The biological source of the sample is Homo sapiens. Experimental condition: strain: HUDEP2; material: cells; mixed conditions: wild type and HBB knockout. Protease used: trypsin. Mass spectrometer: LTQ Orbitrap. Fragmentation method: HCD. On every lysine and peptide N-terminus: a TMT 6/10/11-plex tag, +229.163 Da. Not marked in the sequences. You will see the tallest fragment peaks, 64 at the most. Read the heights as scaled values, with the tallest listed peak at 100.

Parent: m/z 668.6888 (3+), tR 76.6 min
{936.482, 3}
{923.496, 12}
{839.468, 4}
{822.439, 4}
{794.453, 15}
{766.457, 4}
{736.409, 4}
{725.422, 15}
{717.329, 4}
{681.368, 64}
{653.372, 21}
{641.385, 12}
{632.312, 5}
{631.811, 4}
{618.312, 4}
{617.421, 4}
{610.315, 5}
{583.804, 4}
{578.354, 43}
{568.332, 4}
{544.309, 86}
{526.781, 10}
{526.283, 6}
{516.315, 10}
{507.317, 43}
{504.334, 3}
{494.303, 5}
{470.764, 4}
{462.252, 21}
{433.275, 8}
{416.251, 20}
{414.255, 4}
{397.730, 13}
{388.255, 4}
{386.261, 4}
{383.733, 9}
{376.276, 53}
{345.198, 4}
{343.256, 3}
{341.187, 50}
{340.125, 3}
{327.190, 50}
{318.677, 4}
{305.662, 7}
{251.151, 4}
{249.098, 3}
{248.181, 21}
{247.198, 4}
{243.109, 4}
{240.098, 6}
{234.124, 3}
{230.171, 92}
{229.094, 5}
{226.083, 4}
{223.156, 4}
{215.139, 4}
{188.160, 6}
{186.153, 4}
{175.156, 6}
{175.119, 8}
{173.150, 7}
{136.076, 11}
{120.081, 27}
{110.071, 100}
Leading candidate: WQHLEQNNFAMK - 0.99
Modifications: only the fixed ones; Formula: C85[13C]8H140N22[15N]2O23S; Mass error: -0.4 ppm; Matched intensity: 75%; Bond coverage: 11 of 11; Stretches of unproven order: none
Labelled peaks:
{936.482, 3} y6-NH3
{923.496, 12} b5
{839.468, 4} y5
{822.439, 4} y5-NH3
{794.453, 15} b4
{766.457, 4} a4
{736.409, 4} ?
{725.422, 15} y4
{717.329, 4} ?
{681.368, 64} b3
{653.372, 21} a3
{641.385, 12} ?
{632.312, 5} b8-NH3++ M+1
{631.811, 4} b8-NH3++
{618.312, 4} ?
{617.421, 4} ?
{610.315, 5} ?
{583.804, 4} ?
{578.354, 43} y3
{568.332, 4} ?
{544.309, 86} b2
{526.781, 10} ?
{526.283, 6} b6++
{516.315, 10} a2
{507.317, 43} y2
{504.334, 3} ?
{494.303, 5} ?
{470.764, 4} ?
{462.252, 21} b5++
{433.275, 8} ?
{416.251, 20} b1
{414.255, 4} ?
{397.730, 13} b4++
{388.255, 4} a1
{386.261, 4} ?
{383.733, 9} ?
{376.276, 53} y1
{345.198, 4} ?
{343.256, 3} ?
{341.187, 50} b3++
{340.125, 3} ?
{327.190, 50} ?
{318.677, 4} ?
{305.662, 7} ?
{251.151, 4} int HL
{249.098, 3} ?
{248.181, 21} ?
{247.198, 4} ?
{243.109, 4} int QN
{240.098, 6} ?
{234.124, 3} ?
{230.171, 92} cleaved tag
{229.094, 5} int NN
{226.083, 4} ?
{223.156, 4} int HL-CO
{215.139, 4} ?
{188.160, 6} ?
{186.153, 4} ?
{175.156, 6} ?
{175.119, 8} ?
{173.150, 7} ?
{136.076, 11} ?
{120.081, 27} Imm-F
{110.071, 100} Imm-H